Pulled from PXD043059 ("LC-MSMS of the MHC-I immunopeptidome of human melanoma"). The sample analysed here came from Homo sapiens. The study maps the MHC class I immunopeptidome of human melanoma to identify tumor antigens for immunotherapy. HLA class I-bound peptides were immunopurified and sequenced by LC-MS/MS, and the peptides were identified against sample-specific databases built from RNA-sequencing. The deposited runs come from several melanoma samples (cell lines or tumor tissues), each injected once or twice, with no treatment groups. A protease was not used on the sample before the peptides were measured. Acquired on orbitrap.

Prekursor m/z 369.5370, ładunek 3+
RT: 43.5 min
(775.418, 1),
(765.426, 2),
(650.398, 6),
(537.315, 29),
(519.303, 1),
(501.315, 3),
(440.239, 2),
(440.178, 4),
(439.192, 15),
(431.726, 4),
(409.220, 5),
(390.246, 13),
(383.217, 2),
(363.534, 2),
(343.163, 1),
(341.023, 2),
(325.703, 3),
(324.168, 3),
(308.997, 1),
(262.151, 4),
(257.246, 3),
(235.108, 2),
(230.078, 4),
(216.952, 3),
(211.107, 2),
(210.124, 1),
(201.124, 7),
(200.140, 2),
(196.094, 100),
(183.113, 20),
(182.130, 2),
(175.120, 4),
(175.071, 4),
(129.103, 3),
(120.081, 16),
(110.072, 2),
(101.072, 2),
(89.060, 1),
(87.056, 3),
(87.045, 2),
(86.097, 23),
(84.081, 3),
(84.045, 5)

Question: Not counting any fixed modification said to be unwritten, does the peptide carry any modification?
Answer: Nope.

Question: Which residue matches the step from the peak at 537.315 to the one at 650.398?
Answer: Observed 113.083, residue mass 113.084, matched to leucine or isoleucine (L/I).

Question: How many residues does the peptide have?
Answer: Residue count: 9.

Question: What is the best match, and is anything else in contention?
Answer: {"QVNDLFSRK": 0.99}

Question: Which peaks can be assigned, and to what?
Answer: [(390.246, "y3"), (537.315, "y4"), (650.398, "y5"), (325.703, "y5(2+)"), (765.426, "y6"), (383.217, "y6(2+)"), (440.239, "y7(2+)"), (129.103, "y1-H2O"), (519.303, "y4-H2O"), (431.726, "y7-NH3(2+)"), (210.124, "b2-H2O"), (211.107, "b2-NH3"), (324.168, "b3-H2O"), (439.192, "b4-H2O"), (440.178, "b4-NH3"), (101.072, "a1"), (200.140, "a2"), (363.534, "prec-H2O(3+)"), (230.078, "int(ND)"), (235.108, "int(FS)"), (343.163, "int(NDL)"), (84.045, "Q-NH3 immonium"), (84.081, "K-NH3 immonium"), (86.097, "L/I immonium"), (87.056, "N immonium"), (120.081, "F immonium")]

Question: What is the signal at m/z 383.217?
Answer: You are looking at y6(2+) at m/z 383.217, which corresponds to the last 6 residues (DLFSRK), charge 2+.

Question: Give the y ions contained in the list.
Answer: y3, y4, y5, y6 and y7.

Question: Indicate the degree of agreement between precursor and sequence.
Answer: theoretical_mz=369.5366; error=+1.0 ppm.